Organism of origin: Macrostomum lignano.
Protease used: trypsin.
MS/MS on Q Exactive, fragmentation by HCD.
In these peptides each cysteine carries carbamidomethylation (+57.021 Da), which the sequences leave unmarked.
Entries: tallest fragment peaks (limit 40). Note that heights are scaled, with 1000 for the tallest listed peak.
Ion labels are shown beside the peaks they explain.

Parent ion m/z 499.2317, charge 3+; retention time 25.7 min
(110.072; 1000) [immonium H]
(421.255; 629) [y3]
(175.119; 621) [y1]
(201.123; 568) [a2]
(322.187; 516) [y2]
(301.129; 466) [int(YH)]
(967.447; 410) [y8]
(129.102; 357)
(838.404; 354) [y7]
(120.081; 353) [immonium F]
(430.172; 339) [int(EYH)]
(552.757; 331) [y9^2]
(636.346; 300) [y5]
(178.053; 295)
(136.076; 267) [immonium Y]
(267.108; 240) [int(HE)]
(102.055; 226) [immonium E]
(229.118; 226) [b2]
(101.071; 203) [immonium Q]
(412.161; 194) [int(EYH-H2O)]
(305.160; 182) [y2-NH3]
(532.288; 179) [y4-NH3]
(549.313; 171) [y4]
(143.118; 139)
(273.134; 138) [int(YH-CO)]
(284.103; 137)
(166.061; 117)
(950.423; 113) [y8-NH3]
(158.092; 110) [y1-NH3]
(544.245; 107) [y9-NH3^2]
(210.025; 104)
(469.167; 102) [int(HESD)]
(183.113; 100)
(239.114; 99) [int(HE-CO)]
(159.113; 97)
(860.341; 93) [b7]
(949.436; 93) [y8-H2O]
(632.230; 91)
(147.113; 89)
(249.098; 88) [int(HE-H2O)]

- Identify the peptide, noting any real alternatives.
  VEYHESDSQVFR
Chance of being right: 0.99

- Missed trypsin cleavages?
  Count: 0.

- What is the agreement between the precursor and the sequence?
  With a calculated m/z of 499.2319, the error comes to -0.4 ppm.

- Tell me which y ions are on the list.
  y1, y2, y3, y4, y5, y7, y8 and y9.